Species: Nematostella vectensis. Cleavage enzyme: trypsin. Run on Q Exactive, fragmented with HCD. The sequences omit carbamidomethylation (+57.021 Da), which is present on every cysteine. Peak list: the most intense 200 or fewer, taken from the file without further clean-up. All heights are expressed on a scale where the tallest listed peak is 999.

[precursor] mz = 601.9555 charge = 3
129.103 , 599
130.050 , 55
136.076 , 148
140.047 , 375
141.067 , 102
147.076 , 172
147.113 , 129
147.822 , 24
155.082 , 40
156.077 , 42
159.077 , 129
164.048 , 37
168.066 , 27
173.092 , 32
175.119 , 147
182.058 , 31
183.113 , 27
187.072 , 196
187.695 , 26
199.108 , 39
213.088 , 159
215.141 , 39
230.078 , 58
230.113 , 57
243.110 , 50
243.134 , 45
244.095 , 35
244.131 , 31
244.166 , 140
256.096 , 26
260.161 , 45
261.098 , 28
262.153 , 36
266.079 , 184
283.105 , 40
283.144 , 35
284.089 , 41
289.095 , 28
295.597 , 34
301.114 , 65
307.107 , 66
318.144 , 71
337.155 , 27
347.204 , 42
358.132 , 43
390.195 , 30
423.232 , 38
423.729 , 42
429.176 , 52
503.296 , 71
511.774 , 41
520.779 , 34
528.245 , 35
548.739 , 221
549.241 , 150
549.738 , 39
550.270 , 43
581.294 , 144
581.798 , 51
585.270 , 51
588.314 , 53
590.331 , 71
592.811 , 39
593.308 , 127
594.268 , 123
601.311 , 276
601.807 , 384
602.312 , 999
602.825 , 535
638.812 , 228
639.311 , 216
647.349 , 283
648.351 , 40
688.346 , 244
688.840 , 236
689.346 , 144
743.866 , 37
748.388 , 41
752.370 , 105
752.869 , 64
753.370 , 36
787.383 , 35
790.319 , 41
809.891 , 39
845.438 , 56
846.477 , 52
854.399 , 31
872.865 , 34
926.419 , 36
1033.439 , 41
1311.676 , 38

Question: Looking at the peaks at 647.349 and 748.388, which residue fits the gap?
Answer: The two peaks differ by 101.039; this matches threonine (T), residue mass 101.048.

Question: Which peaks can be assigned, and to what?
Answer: y1 +R = 175.119 | y3 +TA = 347.204 | y5 +GV = 503.296 | y6 +S = 590.331 | y7 +G = 647.349 | y8 +T = 748.388 | y9 +P = 845.438 | y9++ = 423.232 | y11++ +RC = 581.294 | y12++ +D = 638.812 | y13++ +V = 688.346 | y14++ +Q = 752.370 | b2 +AD = 187.072 | b3 +N = 301.114 | b4 +Q = 429.176 | b5 +V = 528.245 | y14-NH3++ = 743.866 | b3-H2O = 283.105 | b3-NH3 = 284.089 | a2 = 159.077 | internal SGV = 244.131 | y11++ iso1 = 581.798 | y12++ iso1 = 639.311 | y7 iso1 = 648.351 | y14++ iso1 = 752.869 | y14++ iso2 = 753.370

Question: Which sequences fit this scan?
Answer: ADNQVDRCPTGSGVTAR [0.99]

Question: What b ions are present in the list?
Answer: b2, b3, b4 and b5.